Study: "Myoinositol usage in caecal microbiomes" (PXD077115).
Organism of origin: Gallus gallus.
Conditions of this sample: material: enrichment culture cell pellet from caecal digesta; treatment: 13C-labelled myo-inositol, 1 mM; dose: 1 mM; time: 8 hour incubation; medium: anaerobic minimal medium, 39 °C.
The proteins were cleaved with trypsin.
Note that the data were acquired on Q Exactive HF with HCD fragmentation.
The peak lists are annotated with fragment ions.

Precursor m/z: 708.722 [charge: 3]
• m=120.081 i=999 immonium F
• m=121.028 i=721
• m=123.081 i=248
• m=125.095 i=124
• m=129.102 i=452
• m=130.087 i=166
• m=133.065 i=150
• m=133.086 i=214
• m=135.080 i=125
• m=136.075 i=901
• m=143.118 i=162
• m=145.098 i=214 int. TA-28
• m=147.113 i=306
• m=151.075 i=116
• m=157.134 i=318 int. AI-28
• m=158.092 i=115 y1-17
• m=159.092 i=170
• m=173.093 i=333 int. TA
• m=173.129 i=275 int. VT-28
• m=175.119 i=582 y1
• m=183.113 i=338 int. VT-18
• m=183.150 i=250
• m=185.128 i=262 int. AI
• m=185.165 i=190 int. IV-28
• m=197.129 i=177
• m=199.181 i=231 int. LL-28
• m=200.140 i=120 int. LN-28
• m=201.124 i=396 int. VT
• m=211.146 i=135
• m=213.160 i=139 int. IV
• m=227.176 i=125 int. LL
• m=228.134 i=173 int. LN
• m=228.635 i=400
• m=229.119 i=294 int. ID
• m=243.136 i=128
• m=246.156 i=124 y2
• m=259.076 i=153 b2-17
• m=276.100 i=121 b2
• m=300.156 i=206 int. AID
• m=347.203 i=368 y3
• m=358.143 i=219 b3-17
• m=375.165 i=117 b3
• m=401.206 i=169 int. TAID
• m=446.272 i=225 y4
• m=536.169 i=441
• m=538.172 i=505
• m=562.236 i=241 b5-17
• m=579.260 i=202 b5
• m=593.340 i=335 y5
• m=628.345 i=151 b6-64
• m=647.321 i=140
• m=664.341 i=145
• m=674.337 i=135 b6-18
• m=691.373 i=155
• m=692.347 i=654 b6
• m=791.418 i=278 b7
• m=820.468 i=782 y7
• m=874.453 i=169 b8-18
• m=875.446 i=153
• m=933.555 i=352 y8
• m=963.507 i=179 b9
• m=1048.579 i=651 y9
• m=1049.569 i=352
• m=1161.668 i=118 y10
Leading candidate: QM(ox)VFGIVTAIDLLNFVTAR (high)
Modified residues: oxidation on M2; Formula: C97H158N24O27S; Theoretical neutral mass: 2123.1449 Da; Matched intensity: 62%; From protein: Cystathionine beta-synthase (CBS, A0A8V0Y6C9); Residues: 555-573